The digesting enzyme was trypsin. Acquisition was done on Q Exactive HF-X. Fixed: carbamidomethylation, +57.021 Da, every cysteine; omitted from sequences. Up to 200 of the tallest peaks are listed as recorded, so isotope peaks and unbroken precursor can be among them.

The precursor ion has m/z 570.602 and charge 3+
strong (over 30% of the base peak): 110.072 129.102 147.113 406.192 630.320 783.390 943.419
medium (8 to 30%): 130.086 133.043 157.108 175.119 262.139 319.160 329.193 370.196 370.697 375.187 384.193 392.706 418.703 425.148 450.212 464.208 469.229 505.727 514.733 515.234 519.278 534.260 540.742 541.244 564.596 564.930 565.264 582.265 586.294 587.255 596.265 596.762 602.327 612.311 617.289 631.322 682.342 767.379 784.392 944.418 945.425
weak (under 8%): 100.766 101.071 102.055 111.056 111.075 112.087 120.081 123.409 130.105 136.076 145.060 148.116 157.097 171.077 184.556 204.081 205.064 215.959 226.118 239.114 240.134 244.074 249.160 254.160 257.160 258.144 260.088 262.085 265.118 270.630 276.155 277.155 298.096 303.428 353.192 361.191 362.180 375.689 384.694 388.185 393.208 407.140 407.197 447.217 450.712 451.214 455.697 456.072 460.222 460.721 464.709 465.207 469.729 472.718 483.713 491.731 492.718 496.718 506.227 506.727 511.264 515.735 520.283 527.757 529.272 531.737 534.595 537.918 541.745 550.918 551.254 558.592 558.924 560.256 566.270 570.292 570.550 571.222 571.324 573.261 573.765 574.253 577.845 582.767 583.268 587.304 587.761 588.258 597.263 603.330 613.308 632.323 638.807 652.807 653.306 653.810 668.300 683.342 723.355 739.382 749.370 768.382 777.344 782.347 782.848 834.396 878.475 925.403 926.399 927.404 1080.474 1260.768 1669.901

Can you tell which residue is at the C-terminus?
K = lysine.

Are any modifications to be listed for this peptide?
No, none.

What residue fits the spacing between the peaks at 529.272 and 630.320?
The residue mass of threonine (T) is 101.048, which matches the gap of 101.048.

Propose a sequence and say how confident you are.
RPSTSTHCTYISGDK [99%]

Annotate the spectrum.
y1 147.113
y2 262.139
y3 319.160
y4 406.192
y5 519.278
y6 682.342
y7 783.390
y8 943.419
y9 1080.474
y9++ 540.742
y14++ 777.344
b2 254.160
b5 529.272
b6 630.320
b7 767.379
b7++ 384.193
b8++ 464.208
b9++ 514.733
b10++ 596.265
b11++ 652.807
b14++ 782.347
y1-H2O 129.102
y1-NH3 130.086
y4-H2O 388.185
y8-H2O 925.403
y8-NH3 926.399
y9-H2O++ 531.737
y10-H2O++ 582.265
b5-H2O 511.264
b6-H2O 612.311
b7-H2O 749.370
b7-H2O++ 375.187
b8-NH3++ 455.697
b9-H2O++ 505.727
b10-H2O++ 587.255
a6 602.327
a7 739.382
p-H2O+++ 564.596
internal SG 145.060
internal TH 239.114
internal ISG-H2O 240.134
internal CT-H2O 244.074
internal YI-CO 249.160
internal ISG 258.144
internal SGD 260.088
internal CT 262.085
internal TY 265.118
internal YI 277.155
internal HC 298.096
internal CTY-H2O 407.140
internal CTY 425.148
H immonium 110.072
R-NH3 immonium 112.087
C(cam) immonium 133.043
Y immonium 136.076
H immonium M+1 111.075
y1-H2O M+1 130.105
y1 M+1 148.116
b7-H2O++ M+1 375.689
b7++ M+1 384.694
y4 M+1 407.197
b8++ M+1 464.709
b8++ M+2 465.207
b9-H2O++ M+1 506.227
b9-H2O++ M+2 506.727
b9++ M+1 515.234
b9++ M+2 515.735
y5 M+1 520.283
y9++ M+1 541.244
y9++ M+2 541.745
p-H2O+++ M+1 564.930
p-H2O+++ M+2 565.264
y10-H2O++ M+1 582.767
y10-H2O++ M+2 583.268
b10-H2O++ M+1 587.761
b10-H2O++ M+2 588.258
b10++ M+1 596.762
b10++ M+2 597.263
a6 M+1 603.330
b6 M+1 631.322
b6 M+2 632.323
b11++ M+1 653.306
b11++ M+2 653.810
y6 M+1 683.342
b7 M+1 768.382
b14++ M+1 782.848
y7 M+1 784.392
y8-NH3 M+1 927.404
y8 M+1 944.418
y8 M+2 945.425

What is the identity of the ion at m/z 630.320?
m/z 630.320 is identified as b6, representing the first 6 residues (RPSTST), charge 1+.

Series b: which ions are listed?
b2, b5, b6, b7, b8, b9, b10, b11 and b14.

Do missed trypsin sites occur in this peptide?
Zero missed sites.